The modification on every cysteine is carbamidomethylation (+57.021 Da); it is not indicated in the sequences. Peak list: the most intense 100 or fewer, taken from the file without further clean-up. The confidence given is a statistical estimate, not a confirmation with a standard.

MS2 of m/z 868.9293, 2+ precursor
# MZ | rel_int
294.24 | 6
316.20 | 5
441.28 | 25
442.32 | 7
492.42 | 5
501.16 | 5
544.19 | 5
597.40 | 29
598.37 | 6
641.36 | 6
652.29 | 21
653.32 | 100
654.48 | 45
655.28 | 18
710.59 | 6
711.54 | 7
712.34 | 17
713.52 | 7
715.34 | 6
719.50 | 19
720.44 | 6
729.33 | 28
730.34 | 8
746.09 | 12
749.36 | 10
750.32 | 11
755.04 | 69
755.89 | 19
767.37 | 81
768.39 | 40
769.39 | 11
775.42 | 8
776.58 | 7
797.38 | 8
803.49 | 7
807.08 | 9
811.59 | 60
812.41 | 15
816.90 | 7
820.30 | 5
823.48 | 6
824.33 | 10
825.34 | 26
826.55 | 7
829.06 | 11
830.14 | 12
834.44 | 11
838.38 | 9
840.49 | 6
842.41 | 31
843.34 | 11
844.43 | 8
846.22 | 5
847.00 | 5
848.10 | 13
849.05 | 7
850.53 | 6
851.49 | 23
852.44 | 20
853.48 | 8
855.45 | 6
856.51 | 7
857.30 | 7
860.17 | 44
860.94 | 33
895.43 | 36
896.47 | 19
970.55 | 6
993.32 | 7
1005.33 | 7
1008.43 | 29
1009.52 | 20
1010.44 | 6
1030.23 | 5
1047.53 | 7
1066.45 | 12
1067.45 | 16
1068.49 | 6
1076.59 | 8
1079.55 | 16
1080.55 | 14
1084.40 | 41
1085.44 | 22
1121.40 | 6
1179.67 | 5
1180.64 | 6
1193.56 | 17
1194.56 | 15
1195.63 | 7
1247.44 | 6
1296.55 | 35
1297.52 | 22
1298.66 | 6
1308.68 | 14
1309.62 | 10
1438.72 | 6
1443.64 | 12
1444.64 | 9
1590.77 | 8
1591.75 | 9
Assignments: 294.24 -> y(2) +FK, 441.28 -> y(3) +F, 653.32 -> y(5) +PD, 767.37 -> y(6) +N, 895.43 -> y(7) +K, 1008.43 -> y(8) +L, 1079.55 -> y(9) +A, 1193.56 -> y(10) +N, 597.40 -> y(10) 2+, 1308.68 -> y(11) +D, 719.50 -> y(12) 2+ +E, 755.04 -> y(13) 2+ +A, 811.59 -> y(14) 2+ +I, 544.19 -> b(5), 729.33 -> b(7) +NA, 842.41 -> b(8) +L, 970.55 -> b(9) +K, 1084.40 -> b(10) +N, 1296.55 -> b(12) +PD, 1443.64 -> b(13) +F, 1590.77 -> b(14) +F, 749.36 -> y(6)-H2O, 750.32 -> y(6)-NH3, 641.36 -> b(6)-NH3, 712.34 -> b(7)-NH3, 824.33 -> b(8)-H2O, 825.34 -> b(8)-NH3, 1066.45 -> b(10)-H2O, 1067.45 -> b(10)-NH3, 860.17 -> prec-H2O 2+, 442.32 -> y(3) M+1, 654.48 -> y(5) M+1, 713.52 -> b(7)-NH3 M+1, 730.34 -> b(7) M+1, 768.39 -> y(6) M+1, 843.34 -> b(8) M+1, 896.47 -> y(7) M+1, 1009.52 -> y(8) M+1, 1068.49 -> b(10)-NH3 M+1, 1085.44 -> b(10) M+1, 1194.56 -> y(10) M+1, 1297.52 -> b(12) M+1, 1309.62 -> y(11) M+1, 1444.64 -> b(13) M+1, 1591.75 -> b(14) M+1
Peptide: DIAEDNALKNPDFFK
Confidence: 0.99
PTMs: none
Theoretical neutral mass: 1735.8417 Da
Share of listed intensity explained: 68%
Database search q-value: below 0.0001
Precursor neutral mass: 1735.844 Da
Stretches of unproven order: P11-D12

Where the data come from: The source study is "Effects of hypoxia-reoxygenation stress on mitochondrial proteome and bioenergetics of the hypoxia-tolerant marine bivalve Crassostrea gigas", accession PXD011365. In terms of species, the sample is from Magallana gigas. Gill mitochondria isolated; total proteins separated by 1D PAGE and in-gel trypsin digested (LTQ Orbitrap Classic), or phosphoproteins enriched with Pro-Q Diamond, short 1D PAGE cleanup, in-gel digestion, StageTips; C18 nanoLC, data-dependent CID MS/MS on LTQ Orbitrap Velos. The sample: material: gill mitochondria; extract: phosphoprotein-enriched mitochondrial proteins. The digestion used trypsin. Fragment tolerance: 0.5 m/z.